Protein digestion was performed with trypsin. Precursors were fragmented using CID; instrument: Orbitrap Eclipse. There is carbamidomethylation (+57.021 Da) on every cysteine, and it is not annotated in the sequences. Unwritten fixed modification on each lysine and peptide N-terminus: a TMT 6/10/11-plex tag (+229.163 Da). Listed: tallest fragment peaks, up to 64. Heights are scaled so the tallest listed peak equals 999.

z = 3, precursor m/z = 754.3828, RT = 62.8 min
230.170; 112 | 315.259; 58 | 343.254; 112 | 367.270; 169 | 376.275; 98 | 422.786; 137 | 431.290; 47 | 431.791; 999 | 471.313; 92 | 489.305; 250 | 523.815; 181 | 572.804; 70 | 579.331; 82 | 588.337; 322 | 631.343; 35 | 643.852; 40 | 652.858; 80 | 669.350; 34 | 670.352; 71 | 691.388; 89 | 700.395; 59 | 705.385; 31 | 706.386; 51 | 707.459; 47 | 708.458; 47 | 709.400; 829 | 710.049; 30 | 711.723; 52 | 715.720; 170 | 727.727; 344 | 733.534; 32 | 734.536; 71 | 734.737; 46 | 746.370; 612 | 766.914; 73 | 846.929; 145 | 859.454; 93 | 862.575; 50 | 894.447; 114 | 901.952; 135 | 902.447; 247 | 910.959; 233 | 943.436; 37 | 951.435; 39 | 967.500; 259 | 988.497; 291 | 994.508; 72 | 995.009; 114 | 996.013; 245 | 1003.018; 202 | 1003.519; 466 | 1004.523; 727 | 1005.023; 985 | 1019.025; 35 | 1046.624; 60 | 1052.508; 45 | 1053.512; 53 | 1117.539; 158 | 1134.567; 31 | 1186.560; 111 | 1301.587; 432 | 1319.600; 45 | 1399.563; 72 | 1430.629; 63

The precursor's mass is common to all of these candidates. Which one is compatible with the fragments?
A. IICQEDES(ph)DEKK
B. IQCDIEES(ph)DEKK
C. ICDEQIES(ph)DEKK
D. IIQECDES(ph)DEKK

B (IQCDIEES(ph)DEKK).

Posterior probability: 0.99
Annotated peaks: 376.275 (y(1)); 733.534 (y(2)); 367.270 (y(2)(2+)); 862.575 (y(3)); 431.791 (y(3)(2+)); 489.305 (y(4)(2+)); 572.804 (y(5)(2+)); 343.254 (b(1)); 471.313 (b(2)); 631.343 (b(3)); 746.370 (b(4)); 859.454 (b(5)); 988.497 (b(6)); 1117.539 (b(7)); 1399.563 (b(9)); 943.436 (b(11)(2+)); 422.786 (y(3)-H2O(2+)); 1046.624 (y(5)-H3PO4); 523.815 (y(5)-H3PO4(2+)); 588.337 (y(6)-H3PO4(2+)); 652.858 (y(7)-H3PO4(2+)); 709.400 (y(8)-H3PO4(2+)); 766.914 (y(9)-H3PO4(2+)); 846.929 (y(10)-H3PO4(2+)); 910.959 (y(11)-H3PO4(2+)); 951.435 (y(11)-NH3(2+)); 1186.560 (b(8)-H3PO4); 1301.587 (b(9)-H3PO4); 1430.629 (b(10)-H3PO4); 894.447 (b(11)-H3PO4(2+)); 315.259 (a(1)); 230.170 (whole tag)